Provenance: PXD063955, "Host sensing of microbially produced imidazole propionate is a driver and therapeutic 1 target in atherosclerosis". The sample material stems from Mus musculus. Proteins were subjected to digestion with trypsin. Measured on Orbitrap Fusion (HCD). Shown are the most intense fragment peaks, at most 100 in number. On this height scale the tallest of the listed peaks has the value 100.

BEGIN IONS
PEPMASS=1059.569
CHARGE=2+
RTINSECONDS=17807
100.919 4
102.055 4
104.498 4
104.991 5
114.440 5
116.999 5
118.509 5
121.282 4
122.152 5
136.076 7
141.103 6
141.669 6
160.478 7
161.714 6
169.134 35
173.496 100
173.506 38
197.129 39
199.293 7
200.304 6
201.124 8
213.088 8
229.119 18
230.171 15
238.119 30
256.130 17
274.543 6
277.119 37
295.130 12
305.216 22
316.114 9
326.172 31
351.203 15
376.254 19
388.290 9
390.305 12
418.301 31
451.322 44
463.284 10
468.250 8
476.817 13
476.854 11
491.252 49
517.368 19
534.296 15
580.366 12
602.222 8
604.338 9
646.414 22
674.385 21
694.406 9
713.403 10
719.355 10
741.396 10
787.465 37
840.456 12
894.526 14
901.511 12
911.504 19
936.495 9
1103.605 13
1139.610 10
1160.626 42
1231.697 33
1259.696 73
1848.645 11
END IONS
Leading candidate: (tmtpro)-ASGPGLNTTGVPASLPVEF [99%]
Formula: C89[13C]7H153N21[15N]2O30
Calculated monoisotopic mass: 2117.1329 Da
Share of listed intensity explained: 41%
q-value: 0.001
Protein match: Filamin-A (Flna, Q8BTM8)
Protein positions: 1550-1568
Organism: Mus musculus
Precursor neutral mass: 2117.123 Da
Specificity: one end was not made by the enzyme
Fragment matches:
ion	m/z
E immonium	102.055
int PAS-H2O	238.119
int PAS	256.130
y2-H2O	277.119
y2	295.130
cleaved tag	305.216
int PVE	326.172
b1	376.254
b2	463.284
y4	491.252
y5	604.338
b5	674.385
b6	787.465
b7	901.511
b9	1103.605
b10	1160.626
a11	1231.697
b11	1259.696